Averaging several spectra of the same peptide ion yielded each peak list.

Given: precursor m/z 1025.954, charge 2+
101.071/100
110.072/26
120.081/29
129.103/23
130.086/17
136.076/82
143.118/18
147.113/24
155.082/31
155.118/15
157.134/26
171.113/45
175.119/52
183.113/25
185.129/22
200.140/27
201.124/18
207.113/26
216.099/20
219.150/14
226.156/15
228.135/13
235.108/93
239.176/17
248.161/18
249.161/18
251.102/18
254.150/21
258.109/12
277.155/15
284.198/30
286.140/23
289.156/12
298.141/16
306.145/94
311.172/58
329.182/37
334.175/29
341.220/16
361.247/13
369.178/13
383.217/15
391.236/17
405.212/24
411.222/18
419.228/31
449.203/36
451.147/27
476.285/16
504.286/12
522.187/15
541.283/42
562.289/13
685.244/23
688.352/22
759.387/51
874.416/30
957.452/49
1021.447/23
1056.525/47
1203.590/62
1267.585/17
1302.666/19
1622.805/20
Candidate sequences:
- YAALC[Trioxidation]DVFVM[Oxidation]DAFGTAHR | 0.99
Calculated monoisotopic mass: 2049.8924 Da; Intensity explained: 47%; Source protein: Phosphoglycerate kinase (pgk, P0A799); Species: Escherichia coli; Stretches of unproven order: Y1-A2, C5-D6, F8-V9, G14-T15, A16-H17
Fragment ions:
ion	m/z
y1	175.119
y3	383.217
y5	541.283
y6	688.352
y7	759.387
y8	874.416
y9	1021.447
y11	1267.585
b2	235.108
b3	306.145
b4	419.228
b6	685.244
y9-CH4SO	957.452
y10-CH4SO	1056.525
y11-CH4SO	1203.590
y12-CH4SO	1302.666
a2	207.113
a4	391.236
int. ALC[Trioxidation]D	451.147
imm. H	110.072
imm. F	120.081
imm. Y	136.076

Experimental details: The material is from Escherichia coli. Fragmentation = HCD.